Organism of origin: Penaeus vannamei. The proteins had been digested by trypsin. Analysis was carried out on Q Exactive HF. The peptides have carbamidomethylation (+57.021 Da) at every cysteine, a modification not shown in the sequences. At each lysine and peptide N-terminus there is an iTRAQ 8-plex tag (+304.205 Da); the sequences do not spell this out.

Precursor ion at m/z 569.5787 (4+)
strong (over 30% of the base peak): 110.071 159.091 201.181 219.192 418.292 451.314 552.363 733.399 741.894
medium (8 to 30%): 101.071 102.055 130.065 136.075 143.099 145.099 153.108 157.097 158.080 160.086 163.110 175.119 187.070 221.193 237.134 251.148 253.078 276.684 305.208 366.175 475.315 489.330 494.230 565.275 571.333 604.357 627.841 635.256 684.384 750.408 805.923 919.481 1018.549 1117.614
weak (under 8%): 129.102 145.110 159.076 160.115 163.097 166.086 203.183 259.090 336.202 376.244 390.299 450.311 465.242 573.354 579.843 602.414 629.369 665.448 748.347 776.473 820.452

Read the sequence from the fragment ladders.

Taking the precursor at m/z 569.5787 with its charge of 4+, we get a neutral mass of 2274.286 Da.

Here is the y series, read from the C-terminus and starting from water plus a proton (19.018):
y1 451.314: +432.296 = K(+304.21)
y2 552.363: +101.049 = T
y3 665.448: +113.085 = L/I
The whole peptide (MH+) lies 1609.84 above the last y ion, matching a gap, left open

b-ion series, N-terminus onward, starting at 1.007 (a proton):
b1 418.292: +417.285 = L/I with the terminal +304.21
b2 475.315: +57.023 = G
b3 604.357: +129.042 = E
b4 733.399: +129.042 = E
b5 919.481: +186.082 = W
b6 1018.549: +99.068 = V
b7 1117.614: +99.065 = V

b 1117.614 plus y 665.448 differs from the neutral mass plus two protons by 493.24 = a gap, left open

Partial sequence: LGEEWVV<493.24>LTK. Read L as L or I.

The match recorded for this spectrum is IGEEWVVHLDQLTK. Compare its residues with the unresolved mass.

493.24 Da is HLDQ, whose residues add up to 493.228.
Calculated mass 2274.283 Da; observed 2274.286 Da.

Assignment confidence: 99%
Fragment matches:
mz,ion
451.314,y1
552.363,y2
159.091,imm(W)
418.292,b1
110.071,imm(H)
733.399,b4
741.894,b10^2
305.208,cleaved tag
604.357,b3
805.923,b11^2
102.055,imm(E)
1117.614,b7
475.315,b2
919.481,b5
627.841,b8^2
237.134,internal-VH
1018.549,b6
187.070,internal-GE
276.684,y2^2
101.071,imm(Q)
366.175,internal-HLD
251.148,internal-HL
494.230,internal-HLDQ
684.384,b9^2
571.333,y7-NH3^2
579.843,y7^2
665.448,y3
390.299,a1
336.202,internal-VVH
259.090,internal-EE
465.242,internal-VHLD
776.473,y4-NH3
159.076,internal-GE-CO
629.369,y8^2